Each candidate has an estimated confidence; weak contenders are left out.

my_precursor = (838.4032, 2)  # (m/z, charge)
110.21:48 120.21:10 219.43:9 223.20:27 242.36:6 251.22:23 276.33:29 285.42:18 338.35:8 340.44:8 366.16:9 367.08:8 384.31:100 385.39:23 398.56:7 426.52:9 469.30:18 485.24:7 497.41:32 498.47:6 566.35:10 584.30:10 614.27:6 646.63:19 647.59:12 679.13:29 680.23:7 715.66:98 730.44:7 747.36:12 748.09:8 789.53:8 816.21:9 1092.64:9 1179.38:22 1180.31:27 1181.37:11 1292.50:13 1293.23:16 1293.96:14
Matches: {"VFHLSYLHNC(+57.02)ETR": "near certain"}
Modifications: carbamidomethylation on C10 | Formula: C74H110N22O21S | Theoretical neutral mass: 1674.7937 Da | Precursor mass error: -1.1 ppm | Bonds covered: 8 of 12 | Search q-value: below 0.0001 | From protein: Rod cGMP-specific 3',5'-cyclic phosphodiesterase subunit alpha (Pde6a, P27664) | Precursor neutral mass: 1674.792 Da
Peak assignments: 384.31 = b3 | 715.66 = y11++ | 110.21 = H immonium | 497.41 = b4 | 679.13 = y5 | 276.33 = y2 | 385.39 = b3 isotope | 1179.38 = y9 | 469.30 = a4 | 1292.50 = y10 | 747.36 = b6 | 120.21 = F immonium | 566.35 = b5-H2O | 584.30 = b5 | 1092.64 = y8 | 816.21 = y6 | 366.16 = b3-H2O | 680.23 = y5 isotope | 730.44 = b6-NH3 | 498.47 = b4 isotope

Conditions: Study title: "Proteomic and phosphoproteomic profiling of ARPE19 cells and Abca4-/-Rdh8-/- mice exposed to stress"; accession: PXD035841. The study covers Homo sapiens and Mus musculus. Experimental condition: genotype: Abca4-/-Rdh8-/- double knockout; material: retina. Protein digestion was performed with trypsin. The peptide ions were fragmented by HCD; the mass spectrometer was Orbitrap Fusion Lumos. Fragment tolerance: 0.5 m/z.